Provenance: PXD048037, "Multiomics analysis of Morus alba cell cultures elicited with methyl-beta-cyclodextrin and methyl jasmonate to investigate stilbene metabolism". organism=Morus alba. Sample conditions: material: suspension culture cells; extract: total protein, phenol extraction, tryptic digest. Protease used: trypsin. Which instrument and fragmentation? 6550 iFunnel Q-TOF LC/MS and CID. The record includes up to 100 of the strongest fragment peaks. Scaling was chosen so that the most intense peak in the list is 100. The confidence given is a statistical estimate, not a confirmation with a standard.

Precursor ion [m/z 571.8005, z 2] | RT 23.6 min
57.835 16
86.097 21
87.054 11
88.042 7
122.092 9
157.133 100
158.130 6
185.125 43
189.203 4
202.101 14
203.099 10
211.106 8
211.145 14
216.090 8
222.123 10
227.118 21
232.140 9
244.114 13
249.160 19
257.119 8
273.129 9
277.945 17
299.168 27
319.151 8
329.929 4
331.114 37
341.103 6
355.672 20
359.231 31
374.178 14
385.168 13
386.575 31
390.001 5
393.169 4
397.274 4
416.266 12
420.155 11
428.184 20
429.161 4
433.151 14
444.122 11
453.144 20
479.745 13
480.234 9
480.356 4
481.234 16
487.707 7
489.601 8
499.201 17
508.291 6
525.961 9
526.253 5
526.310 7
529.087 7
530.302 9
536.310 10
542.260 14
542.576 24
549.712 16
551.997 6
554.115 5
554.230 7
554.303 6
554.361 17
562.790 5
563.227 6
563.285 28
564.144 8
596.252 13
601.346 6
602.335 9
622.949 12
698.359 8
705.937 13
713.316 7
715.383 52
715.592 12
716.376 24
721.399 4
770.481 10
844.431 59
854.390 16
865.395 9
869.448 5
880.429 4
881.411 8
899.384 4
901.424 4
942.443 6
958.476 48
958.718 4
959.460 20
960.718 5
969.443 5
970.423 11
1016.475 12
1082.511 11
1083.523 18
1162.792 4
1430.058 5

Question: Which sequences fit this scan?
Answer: AINENANGLAR [0.99]

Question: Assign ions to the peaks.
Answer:
- 157.13: a2
- 844.43: y8
- 715.38: y7
- 958.48: y9
- 563.29: p-NH3^2
- 299.17: b3
- 86.10: Imm-L/I
- 542.26: b5
- 479.75: y9^2
- 416.27: y4
- 530.30: y5
- 698.36: y7-NH3
- 601.35: y6
- 562.79: p-H2O^2
- 880.43: b9-NH3